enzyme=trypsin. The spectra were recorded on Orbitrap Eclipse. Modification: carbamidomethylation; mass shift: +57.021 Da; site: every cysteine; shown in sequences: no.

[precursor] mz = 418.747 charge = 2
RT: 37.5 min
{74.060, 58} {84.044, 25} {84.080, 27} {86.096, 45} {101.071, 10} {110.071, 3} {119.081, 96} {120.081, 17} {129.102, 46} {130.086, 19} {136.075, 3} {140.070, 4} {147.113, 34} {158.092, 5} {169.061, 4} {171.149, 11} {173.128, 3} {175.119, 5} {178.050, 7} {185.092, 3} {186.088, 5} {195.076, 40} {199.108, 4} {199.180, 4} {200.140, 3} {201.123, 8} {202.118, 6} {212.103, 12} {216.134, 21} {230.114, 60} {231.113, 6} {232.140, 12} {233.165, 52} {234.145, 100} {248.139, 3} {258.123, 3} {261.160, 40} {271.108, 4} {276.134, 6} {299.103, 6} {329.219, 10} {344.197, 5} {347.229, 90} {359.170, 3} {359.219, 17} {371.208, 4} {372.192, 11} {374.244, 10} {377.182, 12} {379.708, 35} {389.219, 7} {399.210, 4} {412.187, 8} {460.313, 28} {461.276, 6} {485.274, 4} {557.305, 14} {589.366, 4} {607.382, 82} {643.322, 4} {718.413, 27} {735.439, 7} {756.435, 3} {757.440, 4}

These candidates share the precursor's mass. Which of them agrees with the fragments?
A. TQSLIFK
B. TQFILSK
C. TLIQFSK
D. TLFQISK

Answer: B

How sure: secure, 99%
Fragment assignments: 147.113 (y1 +K), 234.145 (y2 +S), 347.229 (y3 +L), 460.313 (y4 +I), 607.382 (y5 +F), 735.439 (y6 +Q), 230.114 (b2 +TQ), 377.182 (b3 +F), 129.102 (y1-H2O), 130.086 (y1-NH3), 216.134 (y2-H2O), 329.219 (y3-H2O), 589.366 (y5-H2O), 718.413 (y6-NH3), 359.219 (y6-H2O++), 212.103 (b2-H2O), 359.170 (b3-H2O), 74.060 (a1), 202.118 (a2), 173.128 (int. LS-CO), 201.123 (int. LS), 233.165 (int. FI-CO), 248.139 (int. QF-CO), 261.160 (int. FI), 276.134 (int. QF), 374.244 (int. FIL), 389.219 (int. QFI), 461.276 (int. FILS), 84.044 (Imm-Q-NH3), 84.080 (Imm-K-NH3), 86.096 (Imm-L/I), 101.071 (Imm-Q), 120.081 (Imm-F)